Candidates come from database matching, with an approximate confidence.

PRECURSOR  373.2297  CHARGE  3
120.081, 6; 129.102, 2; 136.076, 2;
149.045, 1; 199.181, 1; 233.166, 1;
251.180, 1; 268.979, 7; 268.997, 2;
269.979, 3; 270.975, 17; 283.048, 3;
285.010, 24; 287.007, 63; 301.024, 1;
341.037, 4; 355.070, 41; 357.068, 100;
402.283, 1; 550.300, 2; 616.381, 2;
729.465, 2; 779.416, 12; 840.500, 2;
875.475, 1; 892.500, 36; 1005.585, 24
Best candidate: FLQLDVKRV (confidence 90%)
Modified residues: none
Error: +1.6 ppm
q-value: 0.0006
Measured neutral mass: 1116.667 Da
Residues whose order the peaks leave open: F1-Q3, K7-V9
Ions assigned: 402.28 y3, 251.18 y4^2, 616.38 y5, 729.47 y6, 840.50 y7-NH3, 233.17 a2, 120.08 Imm-F

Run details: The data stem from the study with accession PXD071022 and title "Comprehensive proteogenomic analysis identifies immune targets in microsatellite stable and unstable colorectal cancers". The biological material was derived from Homo sapiens. The sample: material: primary tumor tissue (colon); clinical group: colorectal adenocarcinoma; extract: HLA class I peptides (W6/32 immunoprecipitation). Note that the peptides were measured with no protease digestion. Acquisition was done on Orbitrap Ascend.